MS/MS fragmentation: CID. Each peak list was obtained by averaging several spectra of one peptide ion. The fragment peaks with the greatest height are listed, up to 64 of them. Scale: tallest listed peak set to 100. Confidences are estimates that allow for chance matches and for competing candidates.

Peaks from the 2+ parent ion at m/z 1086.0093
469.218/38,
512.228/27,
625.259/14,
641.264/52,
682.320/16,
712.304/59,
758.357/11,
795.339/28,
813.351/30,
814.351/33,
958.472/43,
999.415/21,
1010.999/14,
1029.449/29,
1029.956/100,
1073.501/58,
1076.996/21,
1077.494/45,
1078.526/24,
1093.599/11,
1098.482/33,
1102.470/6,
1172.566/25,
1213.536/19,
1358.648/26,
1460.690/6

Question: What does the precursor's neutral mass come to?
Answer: 2170.004 Da, calculated as (m/z − 1.00728) × 2.

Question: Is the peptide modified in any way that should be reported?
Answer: No.

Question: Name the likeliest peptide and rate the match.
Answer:
1. IPGDEEATWVDLYNVMYR, probability 99%

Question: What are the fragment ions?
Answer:
y3	469.22
y5	682.32
y7	958.47
y8	1073.50
y9	1172.57
y10	1358.65
y17²⁺	1029.45
b5	512.23
b6	641.26
b7	712.30
b8	813.35
b9	999.42
b10	1098.48
b11	1213.54
b8-H2O	795.34
parent-H2O²⁺	1077.00
parent-NH3²⁺	1077.49

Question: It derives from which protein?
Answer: ATP-dependent Clp protease proteolytic subunit (clpP, P26567), residues 12 to 29.